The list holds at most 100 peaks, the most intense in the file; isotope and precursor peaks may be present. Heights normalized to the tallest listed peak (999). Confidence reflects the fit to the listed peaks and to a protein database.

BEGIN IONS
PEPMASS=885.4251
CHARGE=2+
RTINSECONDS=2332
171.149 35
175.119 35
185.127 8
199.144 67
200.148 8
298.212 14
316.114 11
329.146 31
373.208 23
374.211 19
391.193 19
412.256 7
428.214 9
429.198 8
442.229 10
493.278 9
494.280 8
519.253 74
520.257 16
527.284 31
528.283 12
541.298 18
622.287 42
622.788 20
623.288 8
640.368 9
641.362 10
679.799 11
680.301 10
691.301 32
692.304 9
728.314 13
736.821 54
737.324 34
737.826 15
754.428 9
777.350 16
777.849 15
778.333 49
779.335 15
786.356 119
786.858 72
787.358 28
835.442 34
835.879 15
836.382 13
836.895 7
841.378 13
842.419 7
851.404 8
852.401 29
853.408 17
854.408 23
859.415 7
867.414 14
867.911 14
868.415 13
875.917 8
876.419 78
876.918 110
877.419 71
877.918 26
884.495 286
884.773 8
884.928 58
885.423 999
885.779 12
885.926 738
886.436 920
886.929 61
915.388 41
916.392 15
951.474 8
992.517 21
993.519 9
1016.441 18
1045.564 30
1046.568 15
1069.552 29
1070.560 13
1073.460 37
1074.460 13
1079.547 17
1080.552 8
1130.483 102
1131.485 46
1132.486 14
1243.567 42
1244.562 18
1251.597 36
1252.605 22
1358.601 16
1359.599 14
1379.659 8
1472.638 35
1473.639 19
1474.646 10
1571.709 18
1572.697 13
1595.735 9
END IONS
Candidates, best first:
* VVVNDLGGTHSGDGASQ[Deamidated]R | 99%
PTMs: deamidation on Q17
Molecular formula: C71H116N24O29
Precursor mass error: +0.9 ppm
Protein match: Peroxisomal multifunctional enzyme type 2 (Mfe2, Q9VXJ0)
Location: 39-56
Observed mass: 1768.836 Da
Residues whose order the peaks leave open: G12-D13, G14-A15, S16-Q17
Ions assigned:
a2+: 171.149
y1+: 175.119
b2+: 199.144
b2+ isotope: 200.148
b3+: 298.212
internal VND: 329.146
y3+: 391.193
b4+: 412.256
internal VVND: 428.214
internal VNDL: 442.229
y5+: 519.253
y5+ isotope: 520.257
b5+: 527.284
b5+ isotope: 528.283
y13++: 622.287
y13++ isotope: 622.788
y13++ 2nd isotope: 623.288
b6+: 640.368
y14++: 679.799
y14++ isotope: 680.301
y7+: 691.301
y7+ isotope: 692.304
y15-NH3++: 728.314
y15++: 736.821
y15++ isotope: 737.324
y15++ 2nd isotope: 737.826
y16-H2O++: 777.350
y16-H2O++ isotope: 777.849
y8+: 778.333
y8+ isotope: 779.335
y16++: 786.356
y16++ isotope: 786.858
y16++ 2nd isotope: 787.358
precursor-H2O++: 876.419
precursor-NH3++: 876.918
precursor-NH3++ isotope: 877.419
precursor-NH3++ 2nd isotope: 877.918
precursor++: 885.423
precursor++ isotope: 885.926
y9+: 915.388
y9+ isotope: 916.392
b10+: 992.517
b10+ isotope: 993.519
y10+: 1016.441
y11+: 1073.460
y11+ isotope: 1074.460
b11+: 1079.547
b11+ isotope: 1080.552
y12+: 1130.483
y12+ isotope: 1131.485
y12+ 2nd isotope: 1132.486
y13+: 1243.567
y13+ isotope: 1244.562
b13+: 1251.597
b13+ isotope: 1252.605
y14+: 1358.601
y14+ isotope: 1359.599
b15+: 1379.659
y15+: 1472.638
y15+ isotope: 1473.639
y15+ 2nd isotope: 1474.646
y16+: 1571.709
b17+: 1595.735

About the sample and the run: The sample material stems from Drosophila melanogaster. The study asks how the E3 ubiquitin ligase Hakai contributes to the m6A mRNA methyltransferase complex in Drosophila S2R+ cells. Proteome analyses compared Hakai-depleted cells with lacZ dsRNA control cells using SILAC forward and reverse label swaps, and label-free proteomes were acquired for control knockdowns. Sample details: strain: S2R+; material: cells; silac mix: Hakai knockdown (heavy) vs lacZ control knockdown (light), forward. Protein digestion was performed with trypsin. Fragmentation: HCD; instrument: Q Exactive Plus.